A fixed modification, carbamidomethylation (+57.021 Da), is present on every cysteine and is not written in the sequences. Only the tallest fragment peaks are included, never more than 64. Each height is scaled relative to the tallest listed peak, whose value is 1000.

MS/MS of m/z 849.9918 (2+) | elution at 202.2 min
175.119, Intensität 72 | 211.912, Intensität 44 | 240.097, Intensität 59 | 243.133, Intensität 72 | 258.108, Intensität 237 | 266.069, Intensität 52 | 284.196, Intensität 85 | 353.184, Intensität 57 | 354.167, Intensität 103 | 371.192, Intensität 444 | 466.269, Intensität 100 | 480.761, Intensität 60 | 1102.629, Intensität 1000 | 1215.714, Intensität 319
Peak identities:
m/z 175.12: y1 +R
m/z 1102.63: y9
m/z 1215.71: y10 +L
m/z 258.11: b2 +QE
m/z 371.19: b3 +L
m/z 240.10: b2-H2O
m/z 353.18: b3-H2O
m/z 354.17: b3-NH3
m/z 466.27: b4-H2O
m/z 243.13: EL internal
Proposed sequence: QELILPAYLEQLLR
ID confidence: high
Modifications: none | Formula: C79H131N19O22 | Theoretical neutral mass: 1697.9716 Da | Mass error: -1.5 ppm | Bonds covered: 5 of 13 | Protein match: Restriction endonuclease subunit S (PA2734, Q9I0A8) | Location: 298-311 | Observed mass: 1697.969 Da | Order not fixed by the main ion series: Q1-E2, P6-L13

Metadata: Sample source (organism): Pseudomonas aeruginosa PAO1. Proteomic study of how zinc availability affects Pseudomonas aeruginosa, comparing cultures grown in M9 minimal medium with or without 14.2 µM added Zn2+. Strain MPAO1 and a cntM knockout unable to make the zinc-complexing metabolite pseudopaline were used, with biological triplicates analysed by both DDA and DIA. Recorded for this sample: material: cells; medium: M9 minimal medium; time: 16 h (mid-log phase). Proteins were digested with trypsin. The peptides were measured on Q Exactive.